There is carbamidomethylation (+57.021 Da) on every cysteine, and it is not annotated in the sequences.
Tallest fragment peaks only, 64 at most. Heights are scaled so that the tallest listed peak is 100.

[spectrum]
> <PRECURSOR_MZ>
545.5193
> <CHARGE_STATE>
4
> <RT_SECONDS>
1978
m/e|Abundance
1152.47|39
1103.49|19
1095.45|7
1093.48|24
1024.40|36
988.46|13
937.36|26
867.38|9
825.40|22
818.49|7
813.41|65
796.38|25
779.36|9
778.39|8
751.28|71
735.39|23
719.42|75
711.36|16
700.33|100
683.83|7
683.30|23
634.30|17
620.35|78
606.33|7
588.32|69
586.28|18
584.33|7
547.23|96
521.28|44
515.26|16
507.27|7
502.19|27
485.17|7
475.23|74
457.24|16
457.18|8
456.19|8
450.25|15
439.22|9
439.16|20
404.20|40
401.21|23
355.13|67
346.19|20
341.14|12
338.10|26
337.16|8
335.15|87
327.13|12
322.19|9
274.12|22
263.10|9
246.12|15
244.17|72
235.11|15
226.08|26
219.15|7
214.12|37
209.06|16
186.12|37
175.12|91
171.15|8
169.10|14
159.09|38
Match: NDKVENIVFDYNGRNPER
Assignment confidence: 0.90
Calculated monoisotopic mass: 2178.0454 Da
Explained intensity: 26%
Backbone bonds with an ion: 8 of 17
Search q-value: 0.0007
Residues whose order the peaks leave open: N1-V4, F9-R14, P16-E17
Matched peaks: y1 at 175.12 | y3 at 401.21 | y4 at 515.26 | y10(2+) at 634.30 | y11(2+) at 683.83 | b4 at 457.24 | b5 at 586.28 | b6 at 700.33 | b7 at 813.41 | y6-17 at 711.36 | y7-17 at 825.40 | y8-17 at 988.46 | y9-17 at 1103.49 | b3-17 at 341.14 | b4-18 at 439.22 | b6-17 at 683.30 | b7-17 at 796.38

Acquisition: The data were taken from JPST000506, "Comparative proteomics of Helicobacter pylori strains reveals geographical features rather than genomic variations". Sample conditions: organism: Helicobacter pylori. Digestion: trypsin.